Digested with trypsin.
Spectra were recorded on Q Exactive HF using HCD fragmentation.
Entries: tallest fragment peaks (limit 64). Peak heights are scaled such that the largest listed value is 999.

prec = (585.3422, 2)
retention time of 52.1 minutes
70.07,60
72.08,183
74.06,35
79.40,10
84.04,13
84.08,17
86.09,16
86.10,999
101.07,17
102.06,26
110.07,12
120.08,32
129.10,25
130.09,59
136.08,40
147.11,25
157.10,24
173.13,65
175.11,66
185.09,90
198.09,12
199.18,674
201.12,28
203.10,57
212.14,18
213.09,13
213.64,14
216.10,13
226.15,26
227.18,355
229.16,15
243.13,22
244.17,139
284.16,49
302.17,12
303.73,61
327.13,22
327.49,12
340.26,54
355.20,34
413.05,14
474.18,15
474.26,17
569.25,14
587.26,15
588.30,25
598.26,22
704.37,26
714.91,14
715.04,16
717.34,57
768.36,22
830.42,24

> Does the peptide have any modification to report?
No, none to report.

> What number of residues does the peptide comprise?
Length: 10 residues.

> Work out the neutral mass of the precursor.
It comes to 1168.670 Da, via (m/z − 1.00728) × 2.

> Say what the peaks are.
mz,ion
70.07,immonium P
74.06,immonium T
84.04,immonium E-H2O
84.08,immonium K-NH3
86.10,immonium L/I
102.06,immonium E
129.10,y1-H2O+
130.09,y1-NH3+
147.11,y1+
198.09,int NT-H2O
199.18,a2+
216.10,int NT
226.15,y2-H2O+
227.18,b2+
243.13,int LE
244.17,y2+
340.26,b3+
355.20,y3-H2O+
474.18,int ENTE
474.26,y4+
588.30,y5+
717.34,y6+
830.42,y7+

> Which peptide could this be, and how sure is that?
* LIILENTEPK (high)

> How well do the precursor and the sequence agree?
Theory gives m/z 585.3424; the error is then -0.4 ppm.

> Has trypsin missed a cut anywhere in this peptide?
There are none.

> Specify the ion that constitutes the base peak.
Ion: immonium L/I. m/z: 86.10. Corresponds to the immonium ion of leucine or isoleucine.